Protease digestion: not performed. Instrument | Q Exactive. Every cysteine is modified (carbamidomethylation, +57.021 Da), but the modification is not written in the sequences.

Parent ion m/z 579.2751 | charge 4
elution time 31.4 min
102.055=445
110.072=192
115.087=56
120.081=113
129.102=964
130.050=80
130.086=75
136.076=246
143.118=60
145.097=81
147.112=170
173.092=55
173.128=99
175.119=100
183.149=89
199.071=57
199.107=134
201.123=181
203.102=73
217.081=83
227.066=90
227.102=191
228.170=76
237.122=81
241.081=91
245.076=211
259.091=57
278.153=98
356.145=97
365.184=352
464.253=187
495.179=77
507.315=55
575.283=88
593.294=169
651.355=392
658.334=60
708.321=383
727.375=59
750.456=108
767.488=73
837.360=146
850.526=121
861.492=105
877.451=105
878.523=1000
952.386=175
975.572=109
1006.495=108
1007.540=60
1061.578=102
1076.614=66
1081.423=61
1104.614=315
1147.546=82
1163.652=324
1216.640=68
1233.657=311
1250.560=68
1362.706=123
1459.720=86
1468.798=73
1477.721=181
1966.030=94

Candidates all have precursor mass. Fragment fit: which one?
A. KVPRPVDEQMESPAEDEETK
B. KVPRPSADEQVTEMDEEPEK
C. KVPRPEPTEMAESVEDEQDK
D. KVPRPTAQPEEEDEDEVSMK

KVPRPTAQPEEEDEDEVSMK, candidate D.

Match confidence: confident
Marked peaks: 878.523 b8, 129.102 y1-H2O, 102.055 immonium E, 651.355 internal PRPTAQ, 708.321 y6, 365.184 y3, 1104.614 b10, 1233.657 b11, 245.076 internal ED, 227.102 internal PE, 464.253 y4, 1477.721 b13, 952.386 y8, 147.112 y1, 593.294 y5, 837.360 y7, 199.107 internal PT, 1362.706 b12, 850.526 a8, 975.572 b9, 750.456 b7, 861.492 b8-NH3, 278.153 y2, 356.145 internal PEE, 241.081 internal EE-H2O, 227.066 internal ED-H2O, 575.283 y5-H2O, 1459.720 b13-H2O, 217.081 internal ED-CO, 145.097 internal TA-CO, 228.170 b2, 130.086 y1-NH3, 1216.640 b11-NH3, 1076.614 a10, 1081.423 y9, 259.091 internal EE, 173.092 internal TA